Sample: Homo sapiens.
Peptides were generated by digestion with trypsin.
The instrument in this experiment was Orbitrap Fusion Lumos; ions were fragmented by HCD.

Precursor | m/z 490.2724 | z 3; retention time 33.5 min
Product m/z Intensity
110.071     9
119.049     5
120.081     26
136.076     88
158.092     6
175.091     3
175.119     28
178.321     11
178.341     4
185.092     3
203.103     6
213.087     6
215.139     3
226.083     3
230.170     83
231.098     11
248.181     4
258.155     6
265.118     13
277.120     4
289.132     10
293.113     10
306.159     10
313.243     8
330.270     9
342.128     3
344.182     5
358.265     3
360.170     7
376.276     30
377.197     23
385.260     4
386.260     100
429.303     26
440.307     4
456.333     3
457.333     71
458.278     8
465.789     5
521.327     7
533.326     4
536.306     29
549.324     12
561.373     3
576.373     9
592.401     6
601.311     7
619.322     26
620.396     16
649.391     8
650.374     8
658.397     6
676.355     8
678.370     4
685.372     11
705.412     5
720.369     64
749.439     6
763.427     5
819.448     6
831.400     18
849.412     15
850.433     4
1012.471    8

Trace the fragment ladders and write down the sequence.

Given a precursor m/z of 490.2724 and a charge of 3+, the neutral mass equals 1467.795 Da.

y series, read from the C-terminus, beginning at water plus a proton (19.018):
y1 175.119: +156.101 = R
y2 306.159: +131.040 = M
y3 377.197: +71.038 = A
y5 619.322: +242.125 = a mass that would fit E + L/I
y6 720.369: +101.047 = T
y7 849.412: +129.043 = E
y8 1012.471: +163.059 = Y
From: last y ion; to: whole peptide (MH+); difference: 456.33 = a mass that would fit K(+229.16) + V

Stepping through the b ions from the N-terminus, beginning from a proton (1.007):
b2 457.333: +456.326 = a mass that would fit K(+229.16) + V
b3 620.396: +163.063 = Y
b4 749.439: +129.043 = E

From these steps alone: [456.326]YET[242.125]AMR.

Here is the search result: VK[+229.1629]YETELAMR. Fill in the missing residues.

VK[+229.1629] accounts for the 456.326 gap (calc. 456.326).
EL accounts for the 242.125 gap (calc. 242.127).
Its calculated mass is 1467.796 Da, and the precursor gives 1467.795.

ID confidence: 0.99
Fragment assignments: 136.076 is Y immonium; 158.092 is y1-NH3; 175.119 is y1; 203.103 is int. ET-CO; 213.087 is int. ET-H2O; 230.170 is tag ion; 231.098 is int. ET; 265.118 is int. YE-CO; 289.132 is y2-NH3; 293.113 is int. YE; 306.159 is y2; 344.182 is int. TEL; 360.170 is y3-NH3; 377.197 is y3; 440.307 is b2-NH3; 457.333 is b2; 521.327 is int. K[+229.1629]Y; 592.401 is a3; 601.311 is y5-H2O; 619.322 is y5; 620.396 is b3; 650.374 is int. K[+229.1629]YE; 685.372 is y9++; 720.369 is y6; 749.439 is b4; 831.400 is y7-H2O; 849.412 is y7; 1012.471 is y8